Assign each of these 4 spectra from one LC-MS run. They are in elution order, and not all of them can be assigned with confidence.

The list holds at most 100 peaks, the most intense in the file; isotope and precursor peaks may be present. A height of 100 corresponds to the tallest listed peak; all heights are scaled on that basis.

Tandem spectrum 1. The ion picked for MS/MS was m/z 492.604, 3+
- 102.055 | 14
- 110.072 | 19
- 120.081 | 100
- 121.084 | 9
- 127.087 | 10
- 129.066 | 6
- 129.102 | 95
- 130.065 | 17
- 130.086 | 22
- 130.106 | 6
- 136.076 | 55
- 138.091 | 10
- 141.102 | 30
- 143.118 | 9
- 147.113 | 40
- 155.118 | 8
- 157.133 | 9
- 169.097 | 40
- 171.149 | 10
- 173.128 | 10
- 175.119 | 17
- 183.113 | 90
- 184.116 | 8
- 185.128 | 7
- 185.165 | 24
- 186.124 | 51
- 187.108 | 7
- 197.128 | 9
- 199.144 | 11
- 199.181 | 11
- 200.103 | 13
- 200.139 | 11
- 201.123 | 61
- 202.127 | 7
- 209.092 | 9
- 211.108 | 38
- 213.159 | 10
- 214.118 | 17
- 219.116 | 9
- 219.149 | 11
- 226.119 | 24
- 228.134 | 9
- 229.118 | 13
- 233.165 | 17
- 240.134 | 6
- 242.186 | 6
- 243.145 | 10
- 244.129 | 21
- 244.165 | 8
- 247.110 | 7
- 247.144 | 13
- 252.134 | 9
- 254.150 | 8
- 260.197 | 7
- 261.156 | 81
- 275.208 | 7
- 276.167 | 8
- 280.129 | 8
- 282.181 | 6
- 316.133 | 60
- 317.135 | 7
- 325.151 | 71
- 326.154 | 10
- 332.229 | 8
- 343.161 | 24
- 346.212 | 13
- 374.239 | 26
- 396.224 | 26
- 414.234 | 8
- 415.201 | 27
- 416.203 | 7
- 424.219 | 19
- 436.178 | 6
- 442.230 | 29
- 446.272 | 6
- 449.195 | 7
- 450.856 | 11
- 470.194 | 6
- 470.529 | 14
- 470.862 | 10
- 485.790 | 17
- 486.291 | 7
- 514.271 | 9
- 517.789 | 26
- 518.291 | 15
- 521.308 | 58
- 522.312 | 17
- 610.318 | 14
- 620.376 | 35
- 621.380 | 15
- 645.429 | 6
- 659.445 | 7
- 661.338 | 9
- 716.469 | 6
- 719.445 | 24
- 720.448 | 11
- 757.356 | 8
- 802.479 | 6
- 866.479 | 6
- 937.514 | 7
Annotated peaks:
| m/z | ion |
|---|---|
| 147.113 | y1 +K |
| 261.156 | y2 +N |
| 374.239 | y3 +I |
| 521.308 | y4 +F |
| 620.376 | y5 +V |
| 719.445 | y6 +V |
| 866.479 | y7 +M(+15.99) |
| 937.514 | y8 +A |
| 517.789 | y9^2+ +P |
| 229.118 | b2 +Q(+0.98)V |
| 343.161 | b3 +N |
| 442.230 | b4 +V |
| 610.318 | b6 +PA |
| 757.356 | b7 +M(+15.99) |
| 129.102 | y1-H2O |
| 130.086 | y1-NH3 |
| 243.145 | y2-H2O |
| 244.129 | y2-NH3 |
| 802.479 | y7-CH4SO |
| 485.790 | y9-CH4SO^2+ |
| 211.108 | b2-H2O |
| 325.151 | b3-H2O |
| 424.219 | b4-H2O |
| 102.055 | a1 |
| 201.123 | a2 |
| 414.234 | a4 |
| 316.133 | internal PAM(+15.99) |
| 346.212 | internal VVF |
| 415.201 | internal VPAM(+15.99) |
| 514.271 | internal PAM(+15.99)VV |
| 661.338 | internal PAM(+15.99)VVF |
| 120.081 | Imm-F |
| 121.084 | Imm-F isotope |
| 130.106 | y1-H2O isotope |
| 202.127 | a2 isotope |
| 317.135 | internal PAM(+15.99) isotope |
| 326.154 | b3-H2O isotope |
| 416.203 | internal VPAM(+15.99) isotope |
| 486.291 | y9-CH4SO^2+ isotope |
| 518.291 | y9^2+ isotope |
| 522.312 | y4 isotope |
| 621.380 | y5 isotope |
| 720.448 | y6 isotope |
Assignment: Q(+0.98)VNVPAM(+15.99)VVFINK (95%)
Formula: C67H110N16O19S; Calculated monoisotopic mass: 1474.7854 Da; Explained intensity: 58%; From protein: Elongation factor Tu (tuf, B5Y989); Precursor neutral mass: 1474.790 Da

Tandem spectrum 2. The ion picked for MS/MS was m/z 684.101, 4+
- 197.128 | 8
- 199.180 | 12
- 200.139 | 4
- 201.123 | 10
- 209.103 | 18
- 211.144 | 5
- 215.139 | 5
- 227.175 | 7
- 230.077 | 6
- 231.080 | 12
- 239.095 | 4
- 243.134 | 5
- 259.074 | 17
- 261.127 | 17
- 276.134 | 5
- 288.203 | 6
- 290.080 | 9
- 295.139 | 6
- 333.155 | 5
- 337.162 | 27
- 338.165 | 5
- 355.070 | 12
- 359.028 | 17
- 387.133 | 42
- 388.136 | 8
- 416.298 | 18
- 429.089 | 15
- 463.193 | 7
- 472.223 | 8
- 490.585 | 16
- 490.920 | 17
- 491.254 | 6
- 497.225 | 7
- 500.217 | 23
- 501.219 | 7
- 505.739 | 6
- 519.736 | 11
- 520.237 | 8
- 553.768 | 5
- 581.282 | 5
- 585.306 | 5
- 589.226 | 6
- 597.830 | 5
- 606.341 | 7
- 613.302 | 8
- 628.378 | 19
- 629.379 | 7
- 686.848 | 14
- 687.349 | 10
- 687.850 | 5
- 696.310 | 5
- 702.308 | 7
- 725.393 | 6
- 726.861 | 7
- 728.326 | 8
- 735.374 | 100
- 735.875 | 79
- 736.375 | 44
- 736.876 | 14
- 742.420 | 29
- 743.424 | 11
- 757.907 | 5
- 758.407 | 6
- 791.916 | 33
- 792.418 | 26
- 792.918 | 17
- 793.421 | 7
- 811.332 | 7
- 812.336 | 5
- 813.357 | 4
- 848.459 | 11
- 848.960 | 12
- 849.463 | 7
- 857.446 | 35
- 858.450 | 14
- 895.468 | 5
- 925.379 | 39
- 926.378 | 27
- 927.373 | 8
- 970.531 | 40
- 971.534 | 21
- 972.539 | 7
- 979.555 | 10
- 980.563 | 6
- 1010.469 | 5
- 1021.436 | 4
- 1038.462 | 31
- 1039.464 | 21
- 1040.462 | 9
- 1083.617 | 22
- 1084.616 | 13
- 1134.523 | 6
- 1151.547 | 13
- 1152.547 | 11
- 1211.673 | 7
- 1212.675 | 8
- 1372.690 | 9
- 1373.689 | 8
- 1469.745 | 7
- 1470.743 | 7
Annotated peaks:
| m/z | ion |
|---|---|
| 288.203 | y2 +LR |
| 416.298 | y3 +K |
| 628.378 | y5 +PD |
| 742.420 | y6 +N |
| 857.446 | y7 +D |
| 970.531 | y8 +I |
| 1083.617 | y9 +I |
| 1372.690 | y11 +C(+57.02)Q(+0.98) |
| 686.848 | y11^2+ |
| 1469.745 | y12 +P |
| 735.374 | y12^2+ |
| 490.585 | y12^3+ |
| 791.916 | y13^2+ +L |
| 848.459 | y14^2+ +L |
| 209.103 | b2 +AH |
| 337.162 | b3 +Q |
| 581.282 | b5 +PF |
| 696.310 | b6 +D |
| 811.332 | b7 +D |
| 925.379 | b8 +N |
| 463.193 | b8^2+ |
| 1038.462 | b9 +L |
| 519.736 | b9^2+ |
| 1151.547 | b10 +L |
| 200.139 | y3-NH3^2+ |
| 725.393 | y6-NH3 |
| 597.830 | y10-H2O^2+ |
| 726.861 | y12-NH3^2+ |
| 1021.436 | b9-NH3 |
| 1134.523 | b10-NH3 |
| 1010.469 | a9 |
| 199.180 | internal LL-CO |
| 211.144 | internal LP |
| 215.139 | internal Q(+0.98)I-CO |
| 227.175 | internal LL |
| 230.077 | internal DN |
| 243.134 | internal Q(+0.98)I |
| 290.080 | internal C(+57.02)Q(+0.98) |
| 387.133 | internal PC(+57.02)Q(+0.98) |
| 500.217 | internal LPC(+57.02)Q(+0.98) |
| 589.226 | internal PFDDN |
| 613.302 | internal PC(+57.02)Q(+0.98)II |
| 702.308 | internal PFDDNL |
| 728.326 | internal PC(+57.02)Q(+0.98)IID |
| 338.165 | b3 isotope |
| 388.136 | internal PC(+57.02)Q(+0.98) isotope |
| 490.920 | y12^3+ isotope |
| 491.254 | y12^3+ 2nd isotope |
| 501.219 | internal LPC(+57.02)Q(+0.98) isotope |
| 520.237 | b9^2+ isotope |
| 629.379 | y5 isotope |
| 687.349 | y11^2+ isotope |
| 687.850 | y11^2+ 2nd isotope |
| 735.875 | y12^2+ isotope |
| 736.375 | y12^2+ 2nd isotope |
| 736.876 | y12^2+ 3rd isotope |
| 743.424 | y6 isotope |
| 792.418 | y13^2+ isotope |
| 792.918 | y13^2+ 2nd isotope |
| 793.421 | y13^2+ 3rd isotope |
| 812.336 | b7 isotope |
| 848.960 | y14^2+ isotope |
| 849.463 | y14^2+ 2nd isotope |
| 858.450 | y7 isotope |
| 926.378 | b8 isotope |
| 927.373 | b8 2nd isotope |
| 971.534 | y8 isotope |
| 972.539 | y8 2nd isotope |
| 1039.464 | b9 isotope |
| 1040.462 | b9 2nd isotope |
| 1084.616 | y9 isotope |
| 1152.547 | b10 isotope |
| 1373.689 | y11 isotope |
| 1470.743 | y12 isotope |
Assignment: AHQPFDDNLLLPC(+57.02)Q(+0.98)IIDNPDKLR (98%)
Formula: C120H189N33O38S; Calculated monoisotopic mass: 2732.3592 Da; Explained intensity: 84%; From protein: Fe-S oxidoreductase (COPRO5265_1239, B5Y9U8); Precursor neutral mass: 2732.375 Da

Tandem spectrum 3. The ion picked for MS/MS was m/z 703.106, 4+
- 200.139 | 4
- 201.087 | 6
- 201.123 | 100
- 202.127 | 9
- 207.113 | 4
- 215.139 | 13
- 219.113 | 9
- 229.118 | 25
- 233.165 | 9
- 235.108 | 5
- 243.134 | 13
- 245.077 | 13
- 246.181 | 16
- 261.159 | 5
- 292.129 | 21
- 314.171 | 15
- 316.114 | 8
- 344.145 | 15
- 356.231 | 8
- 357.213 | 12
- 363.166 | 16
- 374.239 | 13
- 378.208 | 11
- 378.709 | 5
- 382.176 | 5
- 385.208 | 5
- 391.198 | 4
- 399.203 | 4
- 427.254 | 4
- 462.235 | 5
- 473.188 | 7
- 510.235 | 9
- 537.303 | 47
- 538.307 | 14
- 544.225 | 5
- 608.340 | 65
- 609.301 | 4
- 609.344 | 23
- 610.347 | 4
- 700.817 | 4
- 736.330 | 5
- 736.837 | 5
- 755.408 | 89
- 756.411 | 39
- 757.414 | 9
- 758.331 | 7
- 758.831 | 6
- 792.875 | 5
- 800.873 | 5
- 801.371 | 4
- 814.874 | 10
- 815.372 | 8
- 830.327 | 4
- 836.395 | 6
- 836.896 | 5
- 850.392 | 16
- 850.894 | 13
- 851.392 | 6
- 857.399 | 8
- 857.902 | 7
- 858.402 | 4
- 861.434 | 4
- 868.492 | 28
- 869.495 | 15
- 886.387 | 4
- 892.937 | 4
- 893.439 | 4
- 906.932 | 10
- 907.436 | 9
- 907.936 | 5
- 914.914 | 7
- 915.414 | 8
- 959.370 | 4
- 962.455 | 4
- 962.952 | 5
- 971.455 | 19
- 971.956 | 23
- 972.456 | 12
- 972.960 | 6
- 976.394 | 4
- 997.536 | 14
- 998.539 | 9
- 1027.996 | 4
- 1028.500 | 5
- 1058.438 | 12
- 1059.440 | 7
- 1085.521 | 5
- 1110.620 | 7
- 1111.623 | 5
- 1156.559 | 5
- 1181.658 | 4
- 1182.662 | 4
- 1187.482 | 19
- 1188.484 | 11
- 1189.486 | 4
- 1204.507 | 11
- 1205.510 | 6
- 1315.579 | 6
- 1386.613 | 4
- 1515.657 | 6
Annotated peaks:
| m/z | ion |
|---|---|
| 246.181 | y2 +VK |
| 374.239 | y3 +Q |
| 537.303 | y4 +Y |
| 608.340 | y5 +A |
| 755.408 | y6 +F |
| 378.208 | y6^2+ |
| 868.492 | y7 +I |
| 997.536 | y8 +E |
| 1110.620 | y9 +L |
| 1181.658 | y10 +A |
| 229.118 | b2 +DL |
| 344.145 | b3 +D |
| 473.188 | b4 +E |
| 544.225 | b5 +A |
| 356.231 | y3-H2O |
| 357.213 | y3-NH3 |
| 962.455 | b18-H2O^2+ |
| 201.123 | a2 |
| 200.139 | internal KA |
| 201.087 | internal EA |
| 207.113 | internal AY-CO |
| 215.139 | internal EL-CO |
| 219.113 | internal FA |
| 233.165 | internal IF-CO |
| 235.108 | internal AY |
| 243.134 | internal EL |
| 245.077 | internal DE |
| 261.159 | internal IF |
| 292.129 | internal YQ |
| 314.171 | internal AEL |
| 316.114 | internal DEA |
| 363.166 | internal AYQ |
| 382.176 | internal FAY |
| 385.208 | internal AELA |
| 391.198 | internal YQV |
| 427.254 | internal ELAL |
| 462.235 | internal AYQV |
| 510.235 | internal FAYQ |
| 202.127 | a2 isotope |
| 378.709 | y6^2+ isotope |
| 538.307 | y4 isotope |
| 609.344 | y5 isotope |
| 610.347 | y5 2nd isotope |
| 756.411 | y6 isotope |
| 757.414 | y6 2nd isotope |
| 869.495 | y7 isotope |
| 962.952 | b18-H2O^2+ isotope |
| 998.539 | y8 isotope |
| 1111.623 | y9 isotope |
| 1182.662 | y10 isotope |
Assignment: DLDEAAEKGD(+14.02)EKAELALEIFAYQVK (40%); else DLDEAAEKGDE(+14.02)KAELALEIFAYQVK (15%); else DLDEAAE(+14.02)KGDEKAELALEIFAYQVK (15%); else DLDEAAEKGDEKAE(+14.02)LALEIFAYQVK (10%); else another sequence or form (20%)
The fragments leave the site open.
Precursor neutral mass: 2808.395 Da

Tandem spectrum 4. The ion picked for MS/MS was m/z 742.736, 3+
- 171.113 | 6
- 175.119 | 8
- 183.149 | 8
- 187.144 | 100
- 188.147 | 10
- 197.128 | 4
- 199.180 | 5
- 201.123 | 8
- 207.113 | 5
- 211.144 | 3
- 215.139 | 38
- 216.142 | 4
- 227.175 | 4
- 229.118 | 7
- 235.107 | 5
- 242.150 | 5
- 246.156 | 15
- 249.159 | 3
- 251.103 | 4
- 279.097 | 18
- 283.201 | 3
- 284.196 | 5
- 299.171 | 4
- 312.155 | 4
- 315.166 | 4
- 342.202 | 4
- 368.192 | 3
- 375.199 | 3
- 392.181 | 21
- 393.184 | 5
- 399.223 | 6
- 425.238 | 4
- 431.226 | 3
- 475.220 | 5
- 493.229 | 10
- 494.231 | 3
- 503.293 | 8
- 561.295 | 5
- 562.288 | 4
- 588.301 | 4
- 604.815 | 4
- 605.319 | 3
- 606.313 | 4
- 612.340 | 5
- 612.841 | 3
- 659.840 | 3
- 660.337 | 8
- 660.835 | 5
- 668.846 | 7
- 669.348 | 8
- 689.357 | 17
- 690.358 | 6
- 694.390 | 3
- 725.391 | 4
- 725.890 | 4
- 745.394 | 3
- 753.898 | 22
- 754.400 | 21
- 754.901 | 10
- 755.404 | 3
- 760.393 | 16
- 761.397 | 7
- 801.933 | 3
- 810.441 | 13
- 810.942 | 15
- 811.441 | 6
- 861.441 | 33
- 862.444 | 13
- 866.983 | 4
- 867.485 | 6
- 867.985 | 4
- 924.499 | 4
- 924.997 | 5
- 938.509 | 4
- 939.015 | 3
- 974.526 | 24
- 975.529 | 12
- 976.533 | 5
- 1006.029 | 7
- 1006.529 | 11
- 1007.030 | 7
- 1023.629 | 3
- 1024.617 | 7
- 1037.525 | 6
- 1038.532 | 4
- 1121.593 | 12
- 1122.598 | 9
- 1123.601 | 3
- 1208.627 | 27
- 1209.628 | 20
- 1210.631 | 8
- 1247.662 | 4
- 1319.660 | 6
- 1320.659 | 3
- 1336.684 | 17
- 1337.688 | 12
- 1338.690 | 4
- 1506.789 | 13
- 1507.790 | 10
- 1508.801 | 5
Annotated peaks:
| m/z | ion |
|---|---|
| 175.119 | y1 +R |
| 246.156 | y2 +A |
| 375.199 | y3 +E |
| 503.293 | y4 +K |
| 689.357 | y6 +GE |
| 760.393 | y7 +A |
| 861.441 | y8 +T |
| 431.226 | y8^2+ |
| 974.526 | y9 +L |
| 1121.593 | y10 +F |
| 561.295 | y10^2+ |
| 1208.627 | y11 +S |
| 604.815 | y11^2+ |
| 1336.684 | y12 +Q |
| 668.846 | y12^2+ |
| 725.391 | y13^2+ +L |
| 1506.789 | y14 +G |
| 753.898 | y14^2+ |
| 810.441 | y15^2+ +L |
| 866.983 | y16^2+ +L |
| 924.499 | y17^2+ +D |
| 1006.029 | y18^2+ +Y |
| 215.139 | b2 +TL |
| 493.229 | b4 +YD |
| 606.313 | b5 +L |
| 1319.660 | y12-NH3 |
| 659.840 | y12-H2O^2+ |
| 660.337 | y12-NH3^2+ |
| 801.933 | y15-NH3^2+ |
| 197.128 | b2-H2O |
| 475.220 | b4-H2O |
| 588.301 | b5-H2O |
| 187.144 | a2 |
| 171.113 | internal LG |
| 199.180 | internal LL-CO |
| 201.123 | internal DL-CO |
| 207.113 | internal SF-CO |
| 227.175 | internal LL |
| 229.118 | internal DL |
| 235.107 | internal SF |
| 242.150 | internal LQ |
| 251.103 | internal YD-CO |
| 279.097 | internal YD |
| 284.196 | internal LLG |
| 299.171 | internal GLQ |
| 315.166 | internal GEK |
| 342.202 | internal DLL |
| 392.181 | internal LYD |
| 399.223 | internal DLLG |
| 188.147 | a2 isotope |
| 216.142 | b2 isotope |
| 393.184 | internal LYD isotope |
| 494.231 | b4 isotope |
| 605.319 | y11^2+ isotope |
| 660.835 | y12-NH3^2+ isotope |
| 669.348 | y12^2+ isotope |
| 690.358 | y6 isotope |
| 725.890 | y13^2+ isotope |
| 754.400 | y14^2+ isotope |
| 754.901 | y14^2+ 2nd isotope |
| 755.404 | y14^2+ 3rd isotope |
| 761.397 | y7 isotope |
| 810.942 | y15^2+ isotope |
| 811.441 | y15^2+ 2nd isotope |
| 862.444 | y8 isotope |
| 867.485 | y16^2+ isotope |
| 867.985 | y16^2+ 2nd isotope |
| 924.997 | y17^2+ isotope |
| 975.529 | y9 isotope |
| 976.533 | y9 2nd isotope |
| 1006.529 | y18^2+ isotope |
| 1007.030 | y18^2+ 2nd isotope |
| 1122.598 | y10 isotope |
| 1123.601 | y10 2nd isotope |
| 1209.628 | y11 isotope |
| 1210.631 | y11 2nd isotope |
| 1320.659 | y12-NH3 isotope |
| 1337.688 | y12 isotope |
| 1338.690 | y12 2nd isotope |
| 1507.790 | y14 isotope |
| 1508.801 | y14 2nd isotope |
Assignment: TLYDLLGLQSFLTAGEKEAR picked at isotope +1 (99%)
Formula: C100H161N25O32; Calculated monoisotopic mass: 2224.1739 Da; Explained intensity: 91%; From protein: GTP-dependent nucleic acid-binding protein EngD (COPRO5265_1291, B5Y9Z6); Precursor neutral mass: 2225.186 Da (M+1 peak)

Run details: Conditions of this sample: organism: SEM1b microbial consortium (Ruminiclostridium thermocellum, Coprothermobacter proteolyticus, Methanothermobacter thermautotrophicus and others); material: cells from culture; medium: spruce cellulose medium; time: 23 h. Proteolysis was carried out with trypsin. Tandem mass spectra were obtained on Q Exactive by means of HCD fragmentation.